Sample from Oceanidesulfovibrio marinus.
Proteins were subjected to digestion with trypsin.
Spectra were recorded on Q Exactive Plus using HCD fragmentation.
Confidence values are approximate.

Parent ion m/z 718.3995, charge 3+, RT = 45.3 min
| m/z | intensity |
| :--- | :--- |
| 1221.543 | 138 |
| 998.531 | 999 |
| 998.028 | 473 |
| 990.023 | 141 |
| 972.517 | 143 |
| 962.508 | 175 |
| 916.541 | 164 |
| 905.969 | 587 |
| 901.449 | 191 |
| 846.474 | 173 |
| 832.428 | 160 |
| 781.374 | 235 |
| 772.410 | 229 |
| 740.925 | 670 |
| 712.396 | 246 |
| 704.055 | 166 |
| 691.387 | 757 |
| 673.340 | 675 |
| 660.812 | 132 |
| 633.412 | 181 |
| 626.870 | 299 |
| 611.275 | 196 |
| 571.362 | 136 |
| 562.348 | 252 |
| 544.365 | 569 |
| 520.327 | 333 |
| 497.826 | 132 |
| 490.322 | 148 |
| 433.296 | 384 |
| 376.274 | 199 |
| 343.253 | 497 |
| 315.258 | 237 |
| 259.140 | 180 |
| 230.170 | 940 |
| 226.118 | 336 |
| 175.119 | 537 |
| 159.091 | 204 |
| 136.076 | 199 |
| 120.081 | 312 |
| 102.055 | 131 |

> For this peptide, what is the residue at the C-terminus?
Arginine, i.e. R.

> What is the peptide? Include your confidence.
[TMT6plex]-IFFK[TMT6plex]EEEVPGGWTR, 99%

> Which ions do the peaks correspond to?
m/z 102.055: Imm-E
m/z 120.081: Imm-F
m/z 159.091: Imm-W
m/z 175.119: y1
m/z 230.170: cleaved tag
m/z 259.140: y2-NH3
m/z 315.258: a1
m/z 343.253: b1
m/z 490.322: b2
m/z 497.826: b4^2+
m/z 562.348: b5^2+
m/z 626.870: b6^2+
m/z 673.340: y6
m/z 691.387: b7^2+
m/z 712.396: p-H2O^3+
m/z 740.925: b8^2+
m/z 772.410: y7
m/z 832.428: y12^2+
m/z 846.474: b11^2+
m/z 901.449: y8
m/z 905.969: y13^2+

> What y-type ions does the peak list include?
y1, y6, y7, y8, y12 and y13.

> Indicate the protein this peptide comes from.
Dissimilatory-type sulfite reductase subunit alpha (dsrA, A0A6P1ZMT0), residues 413 to 426.